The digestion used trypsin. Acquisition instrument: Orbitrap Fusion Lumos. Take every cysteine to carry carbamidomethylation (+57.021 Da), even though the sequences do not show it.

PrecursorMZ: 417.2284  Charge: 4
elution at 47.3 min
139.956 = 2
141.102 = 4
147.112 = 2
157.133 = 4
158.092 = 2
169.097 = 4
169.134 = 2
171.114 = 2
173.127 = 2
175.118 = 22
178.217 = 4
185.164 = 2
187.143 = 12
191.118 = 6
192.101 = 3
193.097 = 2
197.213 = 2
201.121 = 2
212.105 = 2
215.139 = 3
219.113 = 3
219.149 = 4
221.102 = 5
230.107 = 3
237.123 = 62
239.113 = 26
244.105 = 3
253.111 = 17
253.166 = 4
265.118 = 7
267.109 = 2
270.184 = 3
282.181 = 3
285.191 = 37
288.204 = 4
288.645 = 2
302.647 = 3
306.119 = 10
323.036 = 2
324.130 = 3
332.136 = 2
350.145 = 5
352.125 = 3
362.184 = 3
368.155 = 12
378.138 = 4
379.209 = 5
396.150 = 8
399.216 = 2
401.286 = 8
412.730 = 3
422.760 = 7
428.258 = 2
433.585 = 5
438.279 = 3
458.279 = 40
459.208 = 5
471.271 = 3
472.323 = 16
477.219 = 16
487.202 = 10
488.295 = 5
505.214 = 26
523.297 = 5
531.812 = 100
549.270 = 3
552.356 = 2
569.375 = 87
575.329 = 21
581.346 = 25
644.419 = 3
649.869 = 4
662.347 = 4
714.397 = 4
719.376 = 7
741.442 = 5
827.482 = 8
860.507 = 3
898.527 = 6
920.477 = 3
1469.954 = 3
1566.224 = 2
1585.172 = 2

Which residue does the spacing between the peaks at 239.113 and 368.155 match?
Observed 129.042, residue mass 129.043, matched to glutamate (E).

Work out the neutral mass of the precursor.
That works out to 1664.884 Da: (m/z − 1.00728) × 4.

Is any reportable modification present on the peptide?
None to report.

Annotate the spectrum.
175.118 y1 +R
379.209 y3 +GF
575.329 y5 +PV
422.760 y7++ +LR
458.279 y8++ +A
531.812 y9++ +F
581.346 y10++ +V
433.585 y11+++ +H
714.397 y12++ +E
239.113 b2 +HT
368.155 b3 +E
505.214 b4 +H
253.111 b4++
302.647 b5++ +V
158.092 y1-NH3
362.184 y3-NH3
827.482 y7-NH3
898.527 y8-NH3
523.297 y9-NH3++
221.102 b2-H2O
350.145 b3-H2O
487.202 b4-H2O
244.105 b4-H2O++
477.219 a4
412.730 prec-H2O++++
191.118 FA-CO internal
219.113 FA internal
267.109 EH internal
438.279 ALRP internal
488.295 FALR internal

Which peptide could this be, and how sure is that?
HTEHVFALRPVGFR (confident)

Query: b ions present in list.
b2, b3, b4 and b5.

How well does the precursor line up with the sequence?
Computed m/z 417.2298, giving -3.3 ppm error.

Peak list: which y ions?
y1, y3, y5, y7, y8, y9, y10, y11 and y12.

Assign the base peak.
The annotation at m/z 531.812 is y9++, which stands for the last 9 residues (FALRPVGFR), charge 2+.